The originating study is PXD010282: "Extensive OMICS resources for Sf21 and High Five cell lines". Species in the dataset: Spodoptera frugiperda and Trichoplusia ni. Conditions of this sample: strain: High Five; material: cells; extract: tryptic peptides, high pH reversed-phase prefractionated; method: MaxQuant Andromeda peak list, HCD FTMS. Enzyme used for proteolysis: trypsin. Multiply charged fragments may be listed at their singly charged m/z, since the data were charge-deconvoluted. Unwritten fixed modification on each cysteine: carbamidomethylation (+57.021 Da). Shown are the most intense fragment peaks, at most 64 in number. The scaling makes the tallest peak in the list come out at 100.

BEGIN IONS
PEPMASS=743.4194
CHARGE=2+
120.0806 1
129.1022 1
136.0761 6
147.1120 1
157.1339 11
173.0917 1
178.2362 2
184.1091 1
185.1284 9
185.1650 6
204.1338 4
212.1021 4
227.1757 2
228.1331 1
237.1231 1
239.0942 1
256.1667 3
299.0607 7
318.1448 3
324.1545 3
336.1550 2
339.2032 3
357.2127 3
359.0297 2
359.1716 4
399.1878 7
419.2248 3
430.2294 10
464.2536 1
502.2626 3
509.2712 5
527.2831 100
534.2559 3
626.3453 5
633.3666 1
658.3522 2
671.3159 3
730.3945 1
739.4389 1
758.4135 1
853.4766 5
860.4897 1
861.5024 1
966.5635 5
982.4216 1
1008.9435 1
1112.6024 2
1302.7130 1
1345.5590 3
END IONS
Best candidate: AIATYLNLVPPEGK
Probability: 99%
Other candidates: nothing close
PTMs: none
Elemental formula: C69H112N16O20
Share of listed intensity explained: 76%
Neutral mass: 1484.824 Da
Assigned peaks: 129.1022 [y1-H2O+] | 136.0761 [imm Y] | 147.1120 [y1+] | 157.1339 [a2+] | 173.0917 [int. AT] | 185.1284 [b2+] | 204.1338 [y2+] | 228.1331 [int. LN] | 256.1667 [b3+] | 318.1448 [int. ATY-H2O] | 324.1545 [int. PPE] | 336.1550 [int. ATY] | 339.2032 [b4-H2O+] | 357.2127 [b4+] | 430.2294 [y4+] | 502.2626 [b5-H2O+] | 509.2712 [y5-H2O+] | 527.2831 [y5+] | 626.3453 [y6+] | 633.3666 [b6+] | 739.4389 [y7+] | 853.4766 [y8+] | 860.4897 [b8+] | 966.5635 [y9+] | 1112.6024 [y10-NH3+]